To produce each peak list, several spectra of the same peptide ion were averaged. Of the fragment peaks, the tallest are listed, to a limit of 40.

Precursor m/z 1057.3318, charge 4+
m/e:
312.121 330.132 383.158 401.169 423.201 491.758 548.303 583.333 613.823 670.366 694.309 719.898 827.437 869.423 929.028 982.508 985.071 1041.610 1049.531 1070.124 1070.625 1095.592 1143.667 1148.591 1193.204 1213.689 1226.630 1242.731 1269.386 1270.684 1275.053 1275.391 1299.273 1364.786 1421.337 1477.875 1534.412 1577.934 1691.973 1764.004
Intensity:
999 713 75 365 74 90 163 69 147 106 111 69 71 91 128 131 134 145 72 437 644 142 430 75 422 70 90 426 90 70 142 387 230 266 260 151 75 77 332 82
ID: AATGAPAQGSPM(ox)SLILM(ox)LVVFGLIFYFMILRPQQKRTK [25%]; AATGAP(ox)AQGSPM(ox)SLILMLVVFGLIFYFMILRPQQKRTK [15%]; AATGAPAQGSP(ox)M(ox)SLILMLVVFGLIFYFMILRPQQKRTK [15%]
The site of the modification is ambiguous.
Peak identities, assuming the first:
985.071	y15++
1070.124	y17++
1070.625	y17++ isotope
1143.667	y18++
1193.204	y19++
1242.731	y20++
1275.053	b35+++
1275.391	b35+++ isotope
1299.273	y21++
1691.973	y13-NH3

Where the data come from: The sample material stems from Escherichia coli. The data were collected using HCD fragmentation.